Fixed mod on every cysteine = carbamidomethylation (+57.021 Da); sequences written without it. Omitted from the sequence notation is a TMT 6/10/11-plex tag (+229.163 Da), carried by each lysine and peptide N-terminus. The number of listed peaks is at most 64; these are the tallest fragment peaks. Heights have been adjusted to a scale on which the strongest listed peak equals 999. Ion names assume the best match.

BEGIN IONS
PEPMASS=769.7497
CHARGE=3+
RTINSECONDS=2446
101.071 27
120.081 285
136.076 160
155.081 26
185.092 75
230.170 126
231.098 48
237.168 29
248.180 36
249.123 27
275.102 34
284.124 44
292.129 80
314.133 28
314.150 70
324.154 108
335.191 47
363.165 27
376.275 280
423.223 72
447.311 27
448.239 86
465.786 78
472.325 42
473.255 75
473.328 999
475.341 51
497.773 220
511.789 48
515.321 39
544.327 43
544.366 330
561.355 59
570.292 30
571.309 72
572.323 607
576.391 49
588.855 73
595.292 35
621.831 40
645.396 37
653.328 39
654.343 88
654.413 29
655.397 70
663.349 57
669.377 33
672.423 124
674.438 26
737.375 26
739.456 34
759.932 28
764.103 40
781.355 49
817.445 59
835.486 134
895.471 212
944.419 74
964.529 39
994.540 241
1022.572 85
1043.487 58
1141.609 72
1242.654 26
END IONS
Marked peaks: 376.275 y1 +K | 473.328 y2 +P | 237.168 y2(2+) | 544.366 y3 +A | 672.423 y4 +Q | 835.486 y5 +Y | 964.529 y6 +E | 473.255 b2 +DQ | 572.323 b3 +V | 669.377 b4 +P | 895.471 b6 +PE | 994.540 b7 +V | 1141.609 b8 +F | 1242.654 b9 +T | 654.413 y4-18 | 655.397 y4-17 | 544.327 a3 | 231.098 internal-TE | 249.123 internal-FT | 292.129 internal-YQ | 324.154 internal-PPE | 363.165 internal-YQA | 423.223 internal-VPPE | 570.292 internal-PPEVF | 101.071 immonium Q | 120.081 immonium F | 136.076 immonium Y | 230.170 whole tag
Leading candidate: DQVPPEVFTTEYQAPK - 99%
PTMs: only the fixed ones
Error: +3.1 ppm
Matched intensity: 69%
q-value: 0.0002
Precursor neutral mass: 2306.227 Da
Order not fixed by the main ion series: D1-Q2, P5-E6
Likely interfering peptide: YSDGEYVLQPGEYTVK [z=3] - 475.341 y2 | 576.391 y3 | 595.292 b3 | 739.456 y4 | 781.355 b5 | 944.419 b6 | 1022.572 y7 | 1043.487 b7

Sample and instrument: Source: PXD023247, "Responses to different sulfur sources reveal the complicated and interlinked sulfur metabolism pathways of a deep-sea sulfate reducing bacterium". The sample was sourced from Oceanidesulfovibrio marinus. Conditions of this sample: run type: fraction series; strain: CS1; material: cells. Enzymatic digestion was performed using trypsin. MS/MS on Q Exactive Plus, fragmentation by HCD.